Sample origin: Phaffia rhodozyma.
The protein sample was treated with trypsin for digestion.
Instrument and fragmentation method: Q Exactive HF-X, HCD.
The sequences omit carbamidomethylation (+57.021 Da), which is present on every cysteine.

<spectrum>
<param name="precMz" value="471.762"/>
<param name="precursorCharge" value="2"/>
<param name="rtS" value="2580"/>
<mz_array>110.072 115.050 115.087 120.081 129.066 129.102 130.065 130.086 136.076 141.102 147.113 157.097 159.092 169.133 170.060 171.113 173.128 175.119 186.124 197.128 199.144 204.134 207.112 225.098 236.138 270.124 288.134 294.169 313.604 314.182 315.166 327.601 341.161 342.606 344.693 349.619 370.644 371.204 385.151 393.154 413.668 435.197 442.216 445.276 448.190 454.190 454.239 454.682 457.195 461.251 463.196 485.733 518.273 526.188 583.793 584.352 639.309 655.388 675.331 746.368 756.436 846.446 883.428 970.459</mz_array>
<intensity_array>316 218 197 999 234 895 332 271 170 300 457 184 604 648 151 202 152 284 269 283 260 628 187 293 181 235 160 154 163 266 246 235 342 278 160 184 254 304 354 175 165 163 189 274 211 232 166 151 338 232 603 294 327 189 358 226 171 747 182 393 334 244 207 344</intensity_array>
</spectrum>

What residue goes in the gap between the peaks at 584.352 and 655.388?
A residue mass of 71.037, that of alanine (A), matches the observed gap of 71.036.

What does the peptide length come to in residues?
8 amino acid residues.

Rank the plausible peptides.
WTAIPAQR - high, 98%

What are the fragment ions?
655.388 [y6], 159.092 [imm W], 341.161 [b3-H2O], 756.436 [y7], 175.119 [y1], 270.124 [b2-H2O], 584.352 [y5], 236.138 [y4^2], 288.134 [b2]

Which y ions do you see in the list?
y1, y4, y5, y6 and y7.

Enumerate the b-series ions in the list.
b2.